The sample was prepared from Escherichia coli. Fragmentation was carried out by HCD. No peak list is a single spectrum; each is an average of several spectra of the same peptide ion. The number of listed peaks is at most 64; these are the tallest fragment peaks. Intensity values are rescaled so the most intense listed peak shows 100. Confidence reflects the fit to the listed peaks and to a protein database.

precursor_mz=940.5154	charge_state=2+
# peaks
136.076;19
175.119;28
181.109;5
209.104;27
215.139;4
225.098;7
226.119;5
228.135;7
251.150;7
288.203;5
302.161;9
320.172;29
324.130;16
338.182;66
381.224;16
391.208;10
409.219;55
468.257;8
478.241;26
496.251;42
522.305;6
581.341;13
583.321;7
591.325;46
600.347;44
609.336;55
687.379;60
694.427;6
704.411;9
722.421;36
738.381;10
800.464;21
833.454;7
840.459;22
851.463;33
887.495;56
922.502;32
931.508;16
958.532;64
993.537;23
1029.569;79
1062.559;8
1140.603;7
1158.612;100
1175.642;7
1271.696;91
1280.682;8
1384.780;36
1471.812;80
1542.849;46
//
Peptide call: LSHASLLEAASLSPSQLR
Estimated confidence: 99%
PTMs: none
Chemical formula: C81H138N24O27
Theoretical neutral mass: 1879.0163 Da
Share of listed intensity explained: 94%
Source protein: 8-amino-7-oxononanoate synthase (bioF, P12998)
Position in protein: 131-148
Organism: Escherichia coli
Stretches of unproven order: L1-S2, P14-Q16
Peak assignments: 175.119 -> y1 | 288.203 -> y2 | 600.347 -> y5 | 687.379 -> y6 | 800.464 -> y7 | 887.495 -> y8 | 958.532 -> y9 | 1029.569 -> y10 | 1158.612 -> y11 | 1271.696 -> y12 | 1384.780 -> y13 | 1471.812 -> y14 | 1542.849 -> y15 | 840.459 -> y16++ | 338.182 -> b3 | 409.219 -> b4 | 496.251 -> b5 | 609.336 -> b6 | 722.421 -> b7 | 851.463 -> b8 | 922.502 -> b9 | 993.537 -> b10 | 1280.682 -> b13 | 583.321 -> y5-NH3 | 1140.603 -> y11-H2O | 320.172 -> b3-H2O | 391.208 -> b4-H2O | 478.241 -> b5-H2O | 591.325 -> b6-H2O | 704.411 -> b7-H2O | 833.454 -> b8-H2O | 1062.559 -> b11-H2O | 1175.642 -> b12-H2O | 381.224 -> a4 | 468.257 -> a5 | 581.341 -> a6 | 694.427 -> a7 | 931.508 -> prec-H2O++ | 181.109 -> internal HA-CO | 209.104 -> internal HA | 225.098 -> internal SH